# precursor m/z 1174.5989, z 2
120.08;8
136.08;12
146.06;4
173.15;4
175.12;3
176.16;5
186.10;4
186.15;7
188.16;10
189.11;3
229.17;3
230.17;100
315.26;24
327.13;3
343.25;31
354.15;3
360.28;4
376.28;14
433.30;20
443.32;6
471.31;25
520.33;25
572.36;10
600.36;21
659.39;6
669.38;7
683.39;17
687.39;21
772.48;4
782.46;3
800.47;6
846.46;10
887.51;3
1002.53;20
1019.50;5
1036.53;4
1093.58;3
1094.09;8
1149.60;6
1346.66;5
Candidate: [TMT6plex]-LQESISDFYW[Trp->Kynurenin]YYSGK[TMT6plex] (probable, 90%)
Theoretical neutral mass: 2347.1778 Da
Mass error: +2.3 ppm
Cleavages seen: 14 of 14
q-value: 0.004
Observed mass: 2347.183 Da
Assigned peaks: imm(F) at 120.08 | imm(Y) at 136.08 | cleaved tag at 230.17 | a1 at 315.26 | b1 at 343.25 | internal-YW[Trp->Kynurenin] at 354.15 | y1 at 376.28 | y2 at 433.30 | a2 at 443.32 | b2 at 471.31 | y3 at 520.33 | a3 at 572.36 | b3 at 600.36 | a4 at 659.39 | b4-H2O at 669.38 | y4 at 683.39 | b4 at 687.39 | a5 at 772.48 | b5-H2O at 782.46 | b5 at 800.47 | y5 at 846.46 | b6 at 887.51 | b7 at 1002.53 | y6-NH3 at 1019.50 | y6 at 1036.53 | b8 at 1149.60 | y8 at 1346.66

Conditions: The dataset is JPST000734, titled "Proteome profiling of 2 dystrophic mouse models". Sample organism: Mus musculus. Sample details: strain: C57BL/6 background; material: tibialis anterior muscle; health: mixed: healthy and Duchenne muscular dystrophy models; time: 16 weeks of age; multiplexed genotypes: wild type, mdx, mdx52 (3 mice each); fraction: IEF fraction 38. Enzyme: trypsin. Instrument: Q Exactive (fragmentation by HCD).